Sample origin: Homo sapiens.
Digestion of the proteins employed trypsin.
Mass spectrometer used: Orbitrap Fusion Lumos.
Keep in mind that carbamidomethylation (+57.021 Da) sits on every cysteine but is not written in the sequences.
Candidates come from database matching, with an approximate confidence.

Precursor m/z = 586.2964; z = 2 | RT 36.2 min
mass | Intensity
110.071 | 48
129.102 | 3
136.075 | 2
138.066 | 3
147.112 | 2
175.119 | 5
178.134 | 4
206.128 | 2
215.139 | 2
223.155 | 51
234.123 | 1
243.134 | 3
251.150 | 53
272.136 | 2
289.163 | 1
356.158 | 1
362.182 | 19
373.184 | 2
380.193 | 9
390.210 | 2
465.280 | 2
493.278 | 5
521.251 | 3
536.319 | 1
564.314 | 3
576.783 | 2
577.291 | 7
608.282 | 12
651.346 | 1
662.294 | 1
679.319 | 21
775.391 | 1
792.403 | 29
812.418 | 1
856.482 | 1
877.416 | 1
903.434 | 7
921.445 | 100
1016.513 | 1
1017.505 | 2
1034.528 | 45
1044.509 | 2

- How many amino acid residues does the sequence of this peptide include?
  The peptide is 10 residues long.

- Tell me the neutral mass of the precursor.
  The value is 1170.578 Da, the product of (m/z − 1.00728) and 2.

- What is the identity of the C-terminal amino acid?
  Arginine, R.

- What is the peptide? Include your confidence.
  HLELASMTNR
Estimated probability: 99%

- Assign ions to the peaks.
  110.07 (imm H) | 175.12 (y1) | 215.14 (int. LE-CO) | 223.16 (a2) | 243.13 (int. LE) | 251.15 (b2) | 272.14 (y2-NH3) | 289.16 (y2) | 362.18 (b3-H2O) | 373.18 (y3-NH3) | 380.19 (b3) | 390.21 (y3) | 465.28 (a4) | 493.28 (b4) | 521.25 (y4) | 536.32 (a5) | 564.31 (b5) | 577.29 (precursor-H2O++) | 608.28 (y5) | 651.35 (b6) | 662.29 (y6-NH3) | 679.32 (y6) | 792.40 (y7) | 903.43 (y8-H2O) | 921.45 (y8) | 1016.51 (y9-H2O) | 1017.51 (y9-NH3) | 1034.53 (y9)

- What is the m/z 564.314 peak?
  m/z 564.314 is due to b5, that is, the first 5 residues (HLELA), charge 1+.

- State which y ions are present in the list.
  y1, y2, y3, y4, y5, y6, y7, y8 and y9.

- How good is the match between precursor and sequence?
  Theoretical m/z = 586.2980, thus error = -2.8 ppm.